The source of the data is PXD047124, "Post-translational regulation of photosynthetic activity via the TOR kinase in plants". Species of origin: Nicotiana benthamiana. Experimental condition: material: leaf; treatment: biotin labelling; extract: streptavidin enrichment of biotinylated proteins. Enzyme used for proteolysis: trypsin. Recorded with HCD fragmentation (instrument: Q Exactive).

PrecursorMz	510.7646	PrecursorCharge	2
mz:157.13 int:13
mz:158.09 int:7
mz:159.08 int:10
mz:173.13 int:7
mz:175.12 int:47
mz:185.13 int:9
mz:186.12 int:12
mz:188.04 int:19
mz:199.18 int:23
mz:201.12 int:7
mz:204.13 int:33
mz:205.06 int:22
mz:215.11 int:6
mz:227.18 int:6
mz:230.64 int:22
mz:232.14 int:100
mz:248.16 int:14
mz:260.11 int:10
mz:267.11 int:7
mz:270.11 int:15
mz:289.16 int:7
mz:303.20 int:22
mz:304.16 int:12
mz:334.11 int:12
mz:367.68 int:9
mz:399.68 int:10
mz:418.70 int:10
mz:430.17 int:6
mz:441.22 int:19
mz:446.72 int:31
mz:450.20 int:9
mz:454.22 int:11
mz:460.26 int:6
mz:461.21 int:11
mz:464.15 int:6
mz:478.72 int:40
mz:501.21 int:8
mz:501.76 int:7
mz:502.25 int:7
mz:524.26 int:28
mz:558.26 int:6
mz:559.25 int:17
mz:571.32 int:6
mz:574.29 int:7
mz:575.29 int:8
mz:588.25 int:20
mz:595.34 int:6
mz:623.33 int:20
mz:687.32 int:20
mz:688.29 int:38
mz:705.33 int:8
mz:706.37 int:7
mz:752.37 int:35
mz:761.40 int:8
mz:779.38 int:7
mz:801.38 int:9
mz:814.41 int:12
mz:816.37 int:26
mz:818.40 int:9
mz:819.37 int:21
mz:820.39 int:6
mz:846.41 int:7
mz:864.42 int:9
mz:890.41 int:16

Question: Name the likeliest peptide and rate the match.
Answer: {"LANFDRER": "firm, 99%"}

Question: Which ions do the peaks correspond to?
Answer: 157.13 -> a2; 158.09 -> y1-NH3; 175.12 -> y1; 185.13 -> b2; 304.16 -> y2; 418.70 -> y6(2+); 454.22 -> y7(2+); 460.26 -> y3; 501.76 -> precursor-H2O(2+); 502.25 -> precursor-NH3(2+); 558.26 -> y4-NH3; 575.29 -> y4; 705.33 -> y5-NH3; 818.40 -> y6-H2O; 819.37 -> y6-NH3; 846.41 -> b7; 890.41 -> y7-NH3

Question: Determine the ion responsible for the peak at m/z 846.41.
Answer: That's b7 at m/z 846.41, in other words the first 7 residues (LANFDRE), charge 1+.

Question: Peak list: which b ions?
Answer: b2 and b7.

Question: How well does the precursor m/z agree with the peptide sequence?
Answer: The error is -0.2 ppm, given a calculated m/z of 510.7647.